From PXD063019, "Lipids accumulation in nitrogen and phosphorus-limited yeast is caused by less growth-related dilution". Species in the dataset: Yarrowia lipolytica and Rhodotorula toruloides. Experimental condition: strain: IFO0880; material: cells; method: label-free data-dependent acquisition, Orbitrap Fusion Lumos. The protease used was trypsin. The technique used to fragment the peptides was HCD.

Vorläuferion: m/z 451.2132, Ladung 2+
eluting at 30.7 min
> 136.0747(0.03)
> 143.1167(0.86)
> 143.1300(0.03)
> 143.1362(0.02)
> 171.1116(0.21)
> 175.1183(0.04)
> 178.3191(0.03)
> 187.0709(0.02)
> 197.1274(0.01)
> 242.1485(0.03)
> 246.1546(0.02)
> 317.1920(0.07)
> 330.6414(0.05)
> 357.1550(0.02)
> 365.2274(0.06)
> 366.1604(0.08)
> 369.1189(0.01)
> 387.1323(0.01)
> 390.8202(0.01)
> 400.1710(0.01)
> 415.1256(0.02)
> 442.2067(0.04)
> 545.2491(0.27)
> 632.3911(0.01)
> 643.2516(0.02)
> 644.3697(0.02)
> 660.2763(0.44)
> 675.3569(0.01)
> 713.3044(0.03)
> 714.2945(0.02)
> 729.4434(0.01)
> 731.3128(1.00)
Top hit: GIADC[+125.0477]AAR (firm)
Mods: N-ethylmaleimide on C5
Formula: C36H60N12O13S
Calculated monoisotopic mass: 900.4124 Da
Precursor error: -0.6 ppm
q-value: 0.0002
Neutral mass: 900.412 Da
Interpreted peaks:
> 136.0747(0.03) <n/a>
> 143.1167(0.86) <a2>
> 143.1300(0.03) <n/a>
> 143.1362(0.02) <n/a>
> 171.1116(0.21) <b2>
> 175.1183(0.04) <y1>
> 178.3191(0.03) <n/a>
> 187.0709(0.02) <int. AD>
> 197.1274(0.01) <n/a>
> 242.1485(0.03) <b3>
> 246.1546(0.02) <y2>
> 317.1920(0.07) <y3>
> 330.6414(0.05) <y5^2>
> 357.1550(0.02) <y6-H2O^2>
> 365.2274(0.06) <n/a>
> 366.1604(0.08) <y6^2>
> 369.1189(0.01) <n/a>
> 387.1323(0.01) <n/a>
> 390.8202(0.01) <n/a>
> 400.1710(0.01) <n/a>
> 415.1256(0.02) <int. ADC[+125.0477]>
> 442.2067(0.04) <parent-H2O^2>
> 545.2491(0.27) <y4>
> 632.3911(0.01) <n/a>
> 643.2516(0.02) <y5-NH3>
> 644.3697(0.02) <n/a>
> 660.2763(0.44) <y5>
> 675.3569(0.01) <n/a>
> 713.3044(0.03) <y6-H2O>
> 714.2945(0.02) <n/a>
> 729.4434(0.01) <n/a>
> 731.3128(1.00) <y6>